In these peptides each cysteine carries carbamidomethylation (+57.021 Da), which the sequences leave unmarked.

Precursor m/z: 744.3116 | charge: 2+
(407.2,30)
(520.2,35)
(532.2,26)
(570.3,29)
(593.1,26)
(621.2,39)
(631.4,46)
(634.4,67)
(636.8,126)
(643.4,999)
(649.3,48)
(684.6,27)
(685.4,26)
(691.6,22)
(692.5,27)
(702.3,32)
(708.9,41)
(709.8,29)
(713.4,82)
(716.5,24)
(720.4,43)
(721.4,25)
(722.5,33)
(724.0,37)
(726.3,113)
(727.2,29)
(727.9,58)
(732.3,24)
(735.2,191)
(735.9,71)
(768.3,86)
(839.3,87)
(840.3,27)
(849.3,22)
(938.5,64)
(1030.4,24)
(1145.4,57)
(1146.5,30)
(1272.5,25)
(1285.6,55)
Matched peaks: {"407.2": "y3+", "570.3": "y4+", "735.2": "precursor-H2O++", "1030.4": "y8+", "1145.4": "y9+", "1146.5": "y9+ isotope"}
Peptide: N(+0.98)GGIDTEDDYPYK
Confidence in the match: 70%
Precursor neutral mass: 1486.609 Da

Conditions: Enzymatic digestion was performed using trypsin. Frag. method: CID. Expect fragment mass errors of up to 0.5 m/z.